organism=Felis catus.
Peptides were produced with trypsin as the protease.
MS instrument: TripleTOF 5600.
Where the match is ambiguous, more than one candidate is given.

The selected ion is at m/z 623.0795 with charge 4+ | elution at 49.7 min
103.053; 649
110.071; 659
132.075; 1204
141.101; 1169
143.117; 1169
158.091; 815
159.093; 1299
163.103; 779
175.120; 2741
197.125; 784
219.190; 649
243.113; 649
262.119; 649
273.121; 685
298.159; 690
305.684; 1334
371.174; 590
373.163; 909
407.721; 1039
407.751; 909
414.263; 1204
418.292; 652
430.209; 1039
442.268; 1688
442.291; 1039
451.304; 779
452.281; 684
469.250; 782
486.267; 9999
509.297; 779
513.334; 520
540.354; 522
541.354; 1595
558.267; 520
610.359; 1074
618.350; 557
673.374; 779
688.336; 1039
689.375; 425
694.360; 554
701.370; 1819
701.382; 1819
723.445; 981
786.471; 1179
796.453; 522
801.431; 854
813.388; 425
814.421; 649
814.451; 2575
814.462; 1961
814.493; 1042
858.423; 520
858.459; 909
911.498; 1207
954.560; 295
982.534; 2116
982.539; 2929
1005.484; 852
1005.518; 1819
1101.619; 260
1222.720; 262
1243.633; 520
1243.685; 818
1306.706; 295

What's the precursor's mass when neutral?
First m/z − 1.00728, then × 4: 2488.289 Da.

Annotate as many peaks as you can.
- y1 +R, 175.120
- y4 +PVD, 486.267
- y6 +SD, 688.336
- y8 +GL, 858.423
- y9 +F, 1005.484
- b1 +[iTRAQ8plex]-H, 442.268
- b3 +VC[Carbamidomethyl], 701.370
- b4 +L, 814.451
- b4++, 407.721
- b5 +P, 911.498
- b6 +A, 982.539
- b8 +FN, 1243.633
- y1-NH3, 158.091
- y2-NH3, 273.121
- b4-H2O, 796.453
- a2, 513.334
- a3, 673.374
- int. FN, 262.119
- int. C[Carbamidomethyl]LP, 371.174
- int. PAFN, 430.209
- int. PAFNQ, 558.267
- imm H, 110.071

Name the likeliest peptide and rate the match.
1. [iTRAQ8plex]-HVC[Carbamidomethyl]LPAFNQLFGLSDPVDR - 0.99

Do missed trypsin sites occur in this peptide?
No missed cleavages.